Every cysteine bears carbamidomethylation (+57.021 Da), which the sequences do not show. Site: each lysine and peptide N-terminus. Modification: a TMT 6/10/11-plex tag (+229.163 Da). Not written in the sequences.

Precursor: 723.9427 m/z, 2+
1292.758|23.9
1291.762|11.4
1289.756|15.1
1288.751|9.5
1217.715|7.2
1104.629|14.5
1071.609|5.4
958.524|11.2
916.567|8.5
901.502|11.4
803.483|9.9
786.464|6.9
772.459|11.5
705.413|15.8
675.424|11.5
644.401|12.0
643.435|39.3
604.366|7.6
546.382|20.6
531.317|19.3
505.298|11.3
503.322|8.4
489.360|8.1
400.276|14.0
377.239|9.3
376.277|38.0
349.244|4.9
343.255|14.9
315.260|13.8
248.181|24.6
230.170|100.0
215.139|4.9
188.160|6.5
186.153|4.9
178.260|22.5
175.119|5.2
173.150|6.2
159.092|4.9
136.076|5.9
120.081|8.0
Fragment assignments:
- tag ion, 230.170
- a1, 315.260
- b1, 343.255
- y1, 376.277
- b2, 400.276
- y2, 489.360
- a3, 503.322
- b3, 531.317
- y3, 546.382
- b4, 644.401
- y4, 675.424
- b5, 772.459
- y5-NH3, 786.464
- y5, 803.483
- b6, 901.502
- y6, 916.567
- b7, 958.524
- b8, 1071.609
- y8, 1104.629
Possible sequences:
- LGMLQEGLK (0.99)
Chemical formula: C59[13C]8H117N13[15N]2O17S
Theoretical neutral mass: 1445.8682 Da
Intensity explained: 58%
Cleavages seen: 8 of 8
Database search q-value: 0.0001

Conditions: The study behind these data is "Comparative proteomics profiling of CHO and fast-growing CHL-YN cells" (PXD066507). Organism(s): Cricetulus griseus. The sample: tmt channels: CHO-K1-IgG cells, CHL-YN-IgG cells, lung tissue (triplicates); fraction: 24. The peptides come from proteins digested with trypsin. The measurements used Orbitrap Fusion Lumos as the mass spectrometer and HCD for fragmentation.